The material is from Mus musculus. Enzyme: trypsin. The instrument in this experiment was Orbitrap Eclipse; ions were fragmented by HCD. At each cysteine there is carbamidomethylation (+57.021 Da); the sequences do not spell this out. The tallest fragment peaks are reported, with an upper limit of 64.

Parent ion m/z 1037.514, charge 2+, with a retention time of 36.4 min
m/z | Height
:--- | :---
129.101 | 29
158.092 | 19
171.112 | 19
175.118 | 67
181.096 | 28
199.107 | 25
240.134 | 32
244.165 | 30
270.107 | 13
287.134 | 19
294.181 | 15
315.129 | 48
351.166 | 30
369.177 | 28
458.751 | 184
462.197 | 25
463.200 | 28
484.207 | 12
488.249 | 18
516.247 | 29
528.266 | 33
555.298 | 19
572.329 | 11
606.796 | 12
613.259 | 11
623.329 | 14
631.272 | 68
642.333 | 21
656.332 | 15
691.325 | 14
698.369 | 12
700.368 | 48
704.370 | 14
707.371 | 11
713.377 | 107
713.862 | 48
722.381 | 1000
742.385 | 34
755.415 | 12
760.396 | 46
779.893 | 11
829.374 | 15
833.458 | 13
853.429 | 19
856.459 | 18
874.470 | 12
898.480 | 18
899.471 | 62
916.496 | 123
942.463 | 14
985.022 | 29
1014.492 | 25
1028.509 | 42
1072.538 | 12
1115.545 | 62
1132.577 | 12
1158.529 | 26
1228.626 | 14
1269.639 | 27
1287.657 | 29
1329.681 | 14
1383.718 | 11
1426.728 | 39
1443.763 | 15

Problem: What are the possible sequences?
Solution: [Gln->pyro-Glu]-QKEFDPTITDGSLSGPSRR (very high)

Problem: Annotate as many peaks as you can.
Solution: {"175.12": "y1 +R", "572.33": "y5", "916.50": "y9", "458.75": "y9(2+)", "1132.58": "y11 +TD", "623.33": "y12(2+) +I", "1443.76": "y14 +PT", "722.38": "y14(2+)", "779.89": "y15(2+) +D", "853.43": "y16(2+) +F", "240.13": "b2 +[Gln->pyro-Glu]-QK", "369.18": "b3 +E", "516.25": "b4 +F", "631.27": "b5 +D", "829.37": "b7 +PT", "942.46": "b8 +I", "1158.53": "b10 +TD", "158.09": "y1-NH3", "555.30": "y5-NH3", "642.33": "y6-NH3", "755.42": "y7-NH3", "898.48": "y9-H2O", "899.47": "y9-NH3", "1014.49": "y10-NH3", "1115.55": "y11-NH3", "1228.63": "y12-NH3", "1329.68": "y13-NH3", "1426.73": "y14-NH3", "713.38": "y14-H2O(2+)", "713.86": "y14-NH3(2+)", "351.17": "b3-H2O", "613.26": "b5-H2O", "488.25": "a4", "1028.51": "precursor-H2O(2+)", "171.11": "int(PT-CO)", "181.10": "int(PT-H2O)", "199.11": "int(PT)", "528.27": "int(PTITD)"}

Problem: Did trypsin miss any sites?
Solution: The chain stayed uncut after K2 and R18, which makes 2.